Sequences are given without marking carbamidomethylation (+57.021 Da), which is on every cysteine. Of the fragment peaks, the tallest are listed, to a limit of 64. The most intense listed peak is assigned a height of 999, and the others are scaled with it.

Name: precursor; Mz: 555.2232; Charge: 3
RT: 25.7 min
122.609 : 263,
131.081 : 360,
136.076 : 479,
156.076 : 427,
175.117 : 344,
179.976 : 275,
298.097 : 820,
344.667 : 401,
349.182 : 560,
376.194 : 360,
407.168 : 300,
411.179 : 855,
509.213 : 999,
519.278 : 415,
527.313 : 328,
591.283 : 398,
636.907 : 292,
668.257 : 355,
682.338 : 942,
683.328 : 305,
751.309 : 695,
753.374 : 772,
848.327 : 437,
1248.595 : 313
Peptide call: CHLPCMNGGQCSSR
Est. probability: 99%
Modified residues: only the fixed ones
Molecular formula: C62H102N24O22S4
Calculated monoisotopic mass: 1662.6483 Da
Matched intensity: 43%
Protein's organism: Homo sapiens
Precursor neutral mass: 1662.648 Da
Specificity: one end was not made by the enzyme
Residues whose order the peaks leave open: C1-H2, P4-C5, M6-N7, G8-Q10
Interpreted peaks:
y_1: 175.117
b_2: 298.097
y_3: 349.182
b_3: 411.179
y_4: 509.213
b_5: 668.257
y_7: 751.309
y_8-NH3: 848.327

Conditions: The sample comes from Homo sapiens. The digestion used trypsin. Recorded with HCD fragmentation (instrument: LTQ Orbitrap Elite).